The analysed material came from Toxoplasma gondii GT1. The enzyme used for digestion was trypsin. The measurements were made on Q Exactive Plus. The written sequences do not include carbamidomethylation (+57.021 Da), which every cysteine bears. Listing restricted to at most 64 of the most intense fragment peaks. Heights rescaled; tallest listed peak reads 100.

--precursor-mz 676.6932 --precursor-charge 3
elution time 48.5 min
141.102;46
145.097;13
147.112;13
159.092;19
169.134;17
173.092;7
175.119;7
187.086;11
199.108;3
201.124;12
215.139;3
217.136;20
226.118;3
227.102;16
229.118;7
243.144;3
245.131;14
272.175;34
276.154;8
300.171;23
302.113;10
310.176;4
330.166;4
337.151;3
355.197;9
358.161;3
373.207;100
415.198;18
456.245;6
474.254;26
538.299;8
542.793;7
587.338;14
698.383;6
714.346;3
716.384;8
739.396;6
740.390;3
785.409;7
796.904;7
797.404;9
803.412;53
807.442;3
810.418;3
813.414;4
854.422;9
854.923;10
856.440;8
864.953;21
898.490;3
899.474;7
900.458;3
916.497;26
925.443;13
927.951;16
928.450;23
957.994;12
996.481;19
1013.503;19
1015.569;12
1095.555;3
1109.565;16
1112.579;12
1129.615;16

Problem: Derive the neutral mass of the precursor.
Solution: 2027.058 Da, found by subtracting 1.00728 from the m/z and multiplying the difference by 3.

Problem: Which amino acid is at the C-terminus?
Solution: The residue is lysine (K).

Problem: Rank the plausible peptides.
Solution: {"IWDLENKNVLSEITPEK": "99%"}

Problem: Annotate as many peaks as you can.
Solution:
147.112	y1
159.092	immonium W
199.108	TP internal
201.124	LS internal
215.139	IT internal
227.102	PE internal
229.118	y4-17^2
243.144	NK internal
272.175	a2
276.154	y2
300.171	b2
302.113	WD internal
330.166	LSE internal
355.197	y3-18
358.161	DLE internal
373.207	y3
415.198	b3
456.245	y4-18
474.254	y4
587.338	y5
716.384	y6
785.409	y7-18
803.412	y7
807.442	y14^2
856.440	y15-17^2
864.953	y15^2
898.490	y8-18
916.497	y8
957.994	y16^2
996.481	b8-17
1013.503	b8
1015.569	y9
1095.555	b9-17
1112.579	b9
1129.615	y10

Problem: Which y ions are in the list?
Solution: y1, y2, y3, y4, y5, y6, y7, y8, y9, y10, y14, y15 and y16.

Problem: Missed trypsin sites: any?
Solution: missed=1; after K7.

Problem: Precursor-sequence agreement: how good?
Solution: Referenced to the computed m/z of 676.6931, the error is +0.1 ppm.

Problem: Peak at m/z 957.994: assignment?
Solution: The identity of the m/z 957.994 peak is y16^2: the last 16 residues (WDLENKNVLSEITPEK), charge 2+.